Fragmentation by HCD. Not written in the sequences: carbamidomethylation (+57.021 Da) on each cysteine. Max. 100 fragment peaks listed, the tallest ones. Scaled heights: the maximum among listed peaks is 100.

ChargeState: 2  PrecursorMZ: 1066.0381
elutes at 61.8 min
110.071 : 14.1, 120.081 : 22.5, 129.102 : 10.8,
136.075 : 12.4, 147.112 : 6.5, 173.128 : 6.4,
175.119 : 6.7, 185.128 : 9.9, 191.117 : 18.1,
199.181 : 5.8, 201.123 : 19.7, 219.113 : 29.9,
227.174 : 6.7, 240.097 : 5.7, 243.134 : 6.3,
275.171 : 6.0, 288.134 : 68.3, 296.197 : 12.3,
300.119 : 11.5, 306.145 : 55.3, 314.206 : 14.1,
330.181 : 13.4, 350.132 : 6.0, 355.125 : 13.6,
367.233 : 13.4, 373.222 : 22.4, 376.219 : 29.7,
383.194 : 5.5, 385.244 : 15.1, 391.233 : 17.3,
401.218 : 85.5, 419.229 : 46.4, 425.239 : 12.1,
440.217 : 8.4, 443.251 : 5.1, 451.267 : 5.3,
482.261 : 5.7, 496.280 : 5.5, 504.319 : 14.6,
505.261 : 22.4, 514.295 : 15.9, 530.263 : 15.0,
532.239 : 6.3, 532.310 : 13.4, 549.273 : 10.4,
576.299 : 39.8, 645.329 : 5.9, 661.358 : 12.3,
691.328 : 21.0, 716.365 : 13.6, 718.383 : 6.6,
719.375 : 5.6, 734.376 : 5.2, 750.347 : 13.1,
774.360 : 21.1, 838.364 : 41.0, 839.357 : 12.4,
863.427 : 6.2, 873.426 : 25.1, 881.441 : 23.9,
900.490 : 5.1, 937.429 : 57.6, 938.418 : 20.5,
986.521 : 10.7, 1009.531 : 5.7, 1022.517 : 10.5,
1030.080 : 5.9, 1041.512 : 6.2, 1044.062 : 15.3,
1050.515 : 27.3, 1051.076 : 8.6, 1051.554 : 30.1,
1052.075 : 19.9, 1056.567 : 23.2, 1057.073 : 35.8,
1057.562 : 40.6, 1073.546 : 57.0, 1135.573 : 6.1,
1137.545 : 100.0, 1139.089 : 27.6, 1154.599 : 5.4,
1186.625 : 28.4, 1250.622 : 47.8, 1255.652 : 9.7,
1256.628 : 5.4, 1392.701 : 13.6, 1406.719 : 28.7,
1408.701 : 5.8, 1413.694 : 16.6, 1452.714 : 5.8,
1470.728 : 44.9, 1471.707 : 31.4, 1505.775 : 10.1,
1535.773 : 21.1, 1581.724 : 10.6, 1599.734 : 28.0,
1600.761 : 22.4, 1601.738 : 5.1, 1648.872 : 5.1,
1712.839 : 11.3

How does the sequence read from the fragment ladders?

The precursor at m/z 1066.0381 with charge 2+ has a neutral mass of 2130.062 Da.

The y ladder begins at 19.018 (water plus a proton) and is read from the C-terminus:
y1 147.112: +128.094 = K
y2 275.171: +128.059 = Q
y3 376.219: +101.048 = T
y4 505.261: +129.042 = E
y5 576.299: +71.038 = A
y6 691.328: +115.029 = D
y7 838.364: +147.036 = M(+15.99)
y8 937.429: +99.065 = V
y9 1050.515: +113.086 = L/I
y10 1137.545: +87.030 = S
y11 1250.622: +113.077 = L/I
y12 1413.694: +163.072 = Y
y13 1470.728: +57.034 = G
y15 1712.839: +242.111 = a gap that may be E + L/I, or N + Q (this step gives no order)
Spacing between the final y ion and MH+: 418.23 = unidentified residues

From a start of one proton (1.007), the b ions read from the N-terminal end:
b2 219.113: +218.106 = a gap that may be A + F (this step gives no order)
b3 306.145: +87.032 = S
b4 419.229: +113.084 = L/I
b5 532.310: +113.081 = L/I
b6 661.358: +129.048 = E
b7 718.383: +57.025 = G
b8 881.441: +163.058 = Y

Partial sequence: <218.106>SLLEGYLSLVM[Oxidation]DAETQK. L = Leu or Ile.

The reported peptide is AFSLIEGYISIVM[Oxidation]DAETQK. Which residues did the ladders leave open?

AF weighs 218.106, for the gap of 218.106.
Total: 2130.055 Da calculated, 2130.062 Da from the precursor.

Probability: 99%
Marked peaks:
- 120.081: Imm-F
- 129.102: y1-18
- 136.075: Imm-Y
- 147.112: y1
- 173.128: internal-SL-28
- 191.117: a2
- 199.181: internal-LI-28
- 201.123: internal-SL
- 219.113: b2
- 227.174: internal-LI
- 243.134: internal-IE
- 275.171: y2
- 288.134: b3-18
- 296.197: internal-SLI-18
- 306.145: b3
- 314.206: internal-SLI
- 350.132: internal-EGY
- 376.219: y3
- 391.233: a4
- 401.218: b4-18
- 419.229: b4
- 443.251: internal-SLIE
- 504.319: a5
- 505.261: y4
- 532.310: b5
- 576.299: y5
- 661.358: b6
- 691.328: y6
- 718.383: b7
- 774.360: y7-64
- 838.364: y7
- 863.427: b8-18
- 873.426: y8-64
- 881.441: b8
- 937.429: y8
- 986.521: y9-64
- 1050.515: y9
- 1073.546: y10-64
- 1137.545: y10
- 1186.625: y11-64
- 1250.622: y11
- 1406.719: y13-64
- 1413.694: y12
- 1452.714: y13-18
- 1470.728: y13
- 1712.839: y15